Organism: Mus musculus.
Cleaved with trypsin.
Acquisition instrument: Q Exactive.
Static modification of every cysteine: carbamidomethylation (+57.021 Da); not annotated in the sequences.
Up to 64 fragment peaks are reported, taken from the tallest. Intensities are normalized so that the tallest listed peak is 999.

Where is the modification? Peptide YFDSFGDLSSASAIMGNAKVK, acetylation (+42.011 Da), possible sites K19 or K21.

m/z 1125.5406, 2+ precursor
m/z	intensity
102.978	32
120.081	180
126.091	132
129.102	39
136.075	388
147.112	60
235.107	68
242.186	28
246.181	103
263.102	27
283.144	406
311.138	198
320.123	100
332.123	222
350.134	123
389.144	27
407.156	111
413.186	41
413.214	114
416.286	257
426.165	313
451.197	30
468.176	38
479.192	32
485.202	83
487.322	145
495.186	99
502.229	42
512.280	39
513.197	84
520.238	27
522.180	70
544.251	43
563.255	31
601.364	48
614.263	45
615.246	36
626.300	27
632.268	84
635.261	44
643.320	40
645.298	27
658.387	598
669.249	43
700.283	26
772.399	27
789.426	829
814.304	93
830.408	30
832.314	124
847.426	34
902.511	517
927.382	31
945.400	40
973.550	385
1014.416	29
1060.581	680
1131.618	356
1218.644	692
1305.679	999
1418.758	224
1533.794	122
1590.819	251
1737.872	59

The evidence from y1 at 147.112 and y2 at 246.181 fits K19 and not K21. With the modification at K19, the peptide reads YFDSFGDLSSASAIMGNAK(ac)VK.

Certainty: 0.99
Marked peaks: 120.08 -> imm. F, 126.09 -> imm. K(ac)-NH3, 129.10 -> y1-H2O, 136.08 -> imm. Y, 147.11 -> y1, 235.11 -> internal SF, 246.18 -> y2, 263.10 -> internal FD, 283.14 -> a2, 311.14 -> b2, 320.12 -> internal FGD, 332.12 -> internal FDS-H2O, 350.13 -> internal FDS, 407.16 -> internal DSFG, 413.21 -> internal GNAK(ac), 416.29 -> y3, 426.17 -> b3, 485.20 -> a4, 487.32 -> y4, 495.19 -> b4-H2O, 513.20 -> b4, 601.36 -> y5, 658.39 -> y6, 772.40 -> y7-NH3, 789.43 -> y7, 814.30 -> b7-H2O, 832.31 -> b7, 902.51 -> y8, 927.38 -> b8-H2O, 945.40 -> b8, 973.55 -> y9, 1014.42 -> b9-H2O, 1060.58 -> y10, 1131.62 -> y11, 1218.64 -> y12, 1305.68 -> y13, 1418.76 -> y14, 1533.79 -> y15, 1590.82 -> y16, 1737.87 -> y17